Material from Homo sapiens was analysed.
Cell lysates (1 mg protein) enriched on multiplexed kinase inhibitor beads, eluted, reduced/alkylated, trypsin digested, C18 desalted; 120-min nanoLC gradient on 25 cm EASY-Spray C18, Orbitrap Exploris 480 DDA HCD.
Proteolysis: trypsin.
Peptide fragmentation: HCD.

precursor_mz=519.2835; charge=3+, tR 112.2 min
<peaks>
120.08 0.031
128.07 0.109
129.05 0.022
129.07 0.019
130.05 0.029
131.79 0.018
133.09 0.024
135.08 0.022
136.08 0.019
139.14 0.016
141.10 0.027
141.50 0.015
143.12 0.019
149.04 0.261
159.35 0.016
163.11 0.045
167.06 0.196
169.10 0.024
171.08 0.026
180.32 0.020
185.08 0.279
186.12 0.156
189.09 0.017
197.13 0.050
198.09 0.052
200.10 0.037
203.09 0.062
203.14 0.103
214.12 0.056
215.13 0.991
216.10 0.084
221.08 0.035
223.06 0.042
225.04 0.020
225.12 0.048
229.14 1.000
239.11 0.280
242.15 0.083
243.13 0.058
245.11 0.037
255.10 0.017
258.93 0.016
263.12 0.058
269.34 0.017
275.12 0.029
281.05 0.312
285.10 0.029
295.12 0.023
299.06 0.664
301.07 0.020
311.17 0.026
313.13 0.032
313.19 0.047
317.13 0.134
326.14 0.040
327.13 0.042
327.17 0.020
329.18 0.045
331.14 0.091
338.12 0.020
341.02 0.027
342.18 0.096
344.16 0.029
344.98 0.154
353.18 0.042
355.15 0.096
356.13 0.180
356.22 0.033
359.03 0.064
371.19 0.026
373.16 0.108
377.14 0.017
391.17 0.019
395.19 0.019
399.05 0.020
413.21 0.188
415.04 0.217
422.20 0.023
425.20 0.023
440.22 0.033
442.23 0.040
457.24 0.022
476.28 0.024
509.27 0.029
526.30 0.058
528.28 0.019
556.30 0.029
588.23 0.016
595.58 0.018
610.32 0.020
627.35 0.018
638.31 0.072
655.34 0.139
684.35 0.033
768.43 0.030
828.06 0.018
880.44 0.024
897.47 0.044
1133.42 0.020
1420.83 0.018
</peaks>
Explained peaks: 203.14 y2; 214.12 b2; 342.18 b3; 413.21 b4; 526.30 b5; 655.34 b6; 768.43 b7; 897.47 b8; 313.19 y3-H2O; 528.28 y5-H2O; 509.27 b5-NH3; 638.31 b6-NH3; 880.44 b8-NH3; 186.12 a2
Putative peptide: NVQALEIELQSQLA (confidence 90%)
Chemical formula: C67H114N18O24; Monoisotopic mass: 1554.8253 Da; Mass error: +2.1 ppm; Matched intensity: 13%; Backbone bonds with an ion: 8 of 13; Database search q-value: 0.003; Termini: one end was not made by the enzyme; Residues whose order the peaks leave open: N1-V2, L9-Q12, L13-A14